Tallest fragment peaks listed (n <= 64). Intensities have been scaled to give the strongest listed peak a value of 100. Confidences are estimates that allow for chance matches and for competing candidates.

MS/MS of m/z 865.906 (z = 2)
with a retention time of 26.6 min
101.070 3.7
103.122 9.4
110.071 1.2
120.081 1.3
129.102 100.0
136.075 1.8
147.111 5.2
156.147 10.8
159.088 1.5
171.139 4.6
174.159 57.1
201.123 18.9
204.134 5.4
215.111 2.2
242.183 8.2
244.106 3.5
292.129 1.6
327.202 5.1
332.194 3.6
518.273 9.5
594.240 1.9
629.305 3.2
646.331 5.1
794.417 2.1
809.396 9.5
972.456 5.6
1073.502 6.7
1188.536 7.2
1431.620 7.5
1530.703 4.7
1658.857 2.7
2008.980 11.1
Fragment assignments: y1 +K 147.111 | y2 +G 204.134 | y3 +Q 332.194 | y4 +W 518.273 | y5 +Q 646.331 | y6 +Y 809.396 | y7 +Y 972.456 | y8 +T 1073.502 | y9 +D 1188.536 | y11 +DQ 1431.620 | b2 +TV 201.123 | y1-H2O 129.102 | y5-NH3 629.305 | Q immonium 101.070 | Y immonium 136.075
Peptide: TVVDQDTYYQWQGK
Estimated confidence: firm, 99%
PTMs: none
Calculated mass: 1729.7948 Da
Matched intensity: 60%
Bond coverage: 11 of 13
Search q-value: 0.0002
Stretches of unproven order: T1-V2, D4-Q5

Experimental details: Proteolysis: trypsin.